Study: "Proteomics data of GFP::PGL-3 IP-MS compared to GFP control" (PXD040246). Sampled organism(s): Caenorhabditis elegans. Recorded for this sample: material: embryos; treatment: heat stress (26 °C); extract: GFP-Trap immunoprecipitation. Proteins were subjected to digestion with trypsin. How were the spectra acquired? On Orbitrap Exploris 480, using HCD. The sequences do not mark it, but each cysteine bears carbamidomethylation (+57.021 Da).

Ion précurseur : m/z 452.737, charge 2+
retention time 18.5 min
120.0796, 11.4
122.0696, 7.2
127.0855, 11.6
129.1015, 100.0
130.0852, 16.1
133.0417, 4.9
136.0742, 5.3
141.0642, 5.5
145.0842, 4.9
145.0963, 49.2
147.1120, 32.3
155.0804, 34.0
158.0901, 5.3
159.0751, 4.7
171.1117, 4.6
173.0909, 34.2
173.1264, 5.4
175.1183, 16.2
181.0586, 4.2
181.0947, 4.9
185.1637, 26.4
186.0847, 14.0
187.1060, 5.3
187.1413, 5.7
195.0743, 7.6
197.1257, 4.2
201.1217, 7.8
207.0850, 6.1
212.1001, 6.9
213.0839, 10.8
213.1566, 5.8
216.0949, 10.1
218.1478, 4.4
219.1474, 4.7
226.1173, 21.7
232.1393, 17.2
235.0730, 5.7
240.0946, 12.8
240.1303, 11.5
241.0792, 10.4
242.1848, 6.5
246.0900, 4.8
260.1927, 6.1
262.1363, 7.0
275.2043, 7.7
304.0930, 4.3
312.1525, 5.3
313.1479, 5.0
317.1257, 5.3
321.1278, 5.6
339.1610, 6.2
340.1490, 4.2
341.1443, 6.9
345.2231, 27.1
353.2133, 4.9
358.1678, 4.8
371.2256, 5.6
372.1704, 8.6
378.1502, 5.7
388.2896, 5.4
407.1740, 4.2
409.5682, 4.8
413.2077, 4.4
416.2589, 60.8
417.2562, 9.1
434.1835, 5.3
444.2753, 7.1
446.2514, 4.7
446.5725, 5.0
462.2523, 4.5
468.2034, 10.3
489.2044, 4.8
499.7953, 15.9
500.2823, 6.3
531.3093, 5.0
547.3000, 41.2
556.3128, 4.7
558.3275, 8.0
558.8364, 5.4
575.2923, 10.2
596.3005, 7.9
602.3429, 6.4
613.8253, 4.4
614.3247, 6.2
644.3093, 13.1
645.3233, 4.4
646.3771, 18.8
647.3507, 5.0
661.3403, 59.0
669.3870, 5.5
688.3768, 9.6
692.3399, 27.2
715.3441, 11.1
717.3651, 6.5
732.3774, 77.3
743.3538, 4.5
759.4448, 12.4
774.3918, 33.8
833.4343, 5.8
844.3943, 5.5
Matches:
1. ATANMALGR | 99%
Modifications: none
Elemental formula: C36H65N13O12S
Monoisotopic mass: 903.4596 Da
Backbone bonds with an ion: 8 of 8
Species: Caenorhabditis elegans
Stretches of unproven order: none
Fragment annotation:
145.0963  a2
155.0804  b2-18
158.0901  y1-17
173.0909  b2
175.1183  y1
226.1173  b3-18
232.1393  y2
317.1257  int ANM
341.1443  b4-17
345.2231  y3
358.1678  b4
416.2589  y4
489.2044  b5
547.3000  y5
644.3093  y6-17
661.3403  y6
715.3441  y7-17
732.3774  y7
833.4343  y8